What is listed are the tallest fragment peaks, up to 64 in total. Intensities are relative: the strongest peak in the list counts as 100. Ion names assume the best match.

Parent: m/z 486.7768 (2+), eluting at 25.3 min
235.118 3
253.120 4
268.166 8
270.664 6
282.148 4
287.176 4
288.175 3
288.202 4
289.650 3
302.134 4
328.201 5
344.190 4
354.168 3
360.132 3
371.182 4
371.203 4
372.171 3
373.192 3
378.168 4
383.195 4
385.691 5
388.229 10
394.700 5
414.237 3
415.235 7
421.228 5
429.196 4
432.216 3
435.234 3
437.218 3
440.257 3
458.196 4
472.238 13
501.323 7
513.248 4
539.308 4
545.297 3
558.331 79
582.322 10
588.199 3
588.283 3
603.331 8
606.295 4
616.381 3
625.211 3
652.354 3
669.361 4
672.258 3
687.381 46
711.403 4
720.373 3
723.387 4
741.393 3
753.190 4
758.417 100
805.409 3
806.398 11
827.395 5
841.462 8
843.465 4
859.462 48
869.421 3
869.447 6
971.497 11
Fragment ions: b3-H2O 268.166, int(TAE) 302.134, y7 2+ 344.190, y4-NH3 371.203, y4 388.229, y9-H2O 2+ 421.228, b5 472.238, y5 501.323, y6 558.331, y7-H2O 669.361, y7 687.381, y8-NH3 741.393, y8 758.417, y9-H2O 841.462, y9 859.462
Call: LTAEGLAAAR 99%
Matched intensity: 62% | Backbone bonds with an ion: 6 of 9 | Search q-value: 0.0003 | Species: Caulobacter vibrioides

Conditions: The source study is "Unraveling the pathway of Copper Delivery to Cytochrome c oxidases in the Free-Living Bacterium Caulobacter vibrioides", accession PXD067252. The sample was taken from Caulobacter vibrioides NA1000. Sample details: strain: NA1000; material: whole cells. The proteins underwent trypsin digestion. Instrument used: timsTOF Pro.